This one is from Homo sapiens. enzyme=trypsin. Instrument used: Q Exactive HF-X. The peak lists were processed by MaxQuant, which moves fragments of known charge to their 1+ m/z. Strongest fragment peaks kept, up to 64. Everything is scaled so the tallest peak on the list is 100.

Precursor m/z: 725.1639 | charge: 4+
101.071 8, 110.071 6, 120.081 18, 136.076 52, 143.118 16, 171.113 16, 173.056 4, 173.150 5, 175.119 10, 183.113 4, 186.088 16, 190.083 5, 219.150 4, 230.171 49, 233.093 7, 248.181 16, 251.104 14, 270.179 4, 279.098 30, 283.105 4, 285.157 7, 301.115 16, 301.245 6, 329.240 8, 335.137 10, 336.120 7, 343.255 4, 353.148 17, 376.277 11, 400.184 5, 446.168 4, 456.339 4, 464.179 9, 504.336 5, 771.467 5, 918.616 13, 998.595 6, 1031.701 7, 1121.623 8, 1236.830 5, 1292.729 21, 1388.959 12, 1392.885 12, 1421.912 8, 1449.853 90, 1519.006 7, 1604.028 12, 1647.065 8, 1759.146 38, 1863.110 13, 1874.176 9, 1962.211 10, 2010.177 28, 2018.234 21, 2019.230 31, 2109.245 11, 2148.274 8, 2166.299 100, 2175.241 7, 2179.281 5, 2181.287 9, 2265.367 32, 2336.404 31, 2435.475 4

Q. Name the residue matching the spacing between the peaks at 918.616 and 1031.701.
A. It works out to 113.085, which fits leucine or isoleucine (L/I) (residue mass 113.084).

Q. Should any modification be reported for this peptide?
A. Yes, it has a TMT 6/10/11-plex tag on K15, a TMT 6/10/11-plex tag on K18 and a TMT 6/10/11-plex tag on K20.

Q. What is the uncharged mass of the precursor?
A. In daltons, 2896.626, from (m/z − 1.00728) × 4.

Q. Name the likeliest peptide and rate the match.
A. YDGQVAVFGSDLQEK[TMT6plex]LGK[TMT6plex]QK[TMT6plex] (confidence 99%)

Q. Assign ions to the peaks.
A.
m/z 136.076: imm Y
m/z 230.171: intact tag
m/z 1759.146: y9
m/z 2019.230: y12 M+1
m/z 279.098: b2
m/z 2018.234: y12
m/z 120.081: imm F
m/z 301.115: int(DGQ)
m/z 251.104: a2
m/z 918.616: y4
m/z 1388.959: y6
m/z 376.277: y1
m/z 464.179: b4
m/z 1874.176: y10
m/z 2148.274: y13-NH3
m/z 101.071: imm Q
m/z 1031.701: y5
m/z 336.120: b3
m/z 285.157: int(GQV)
m/z 504.336: y2
m/z 400.184: int(DGQV)
m/z 446.168: b4-H2O

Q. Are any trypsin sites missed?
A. 2, C-terminal to K15 and K18.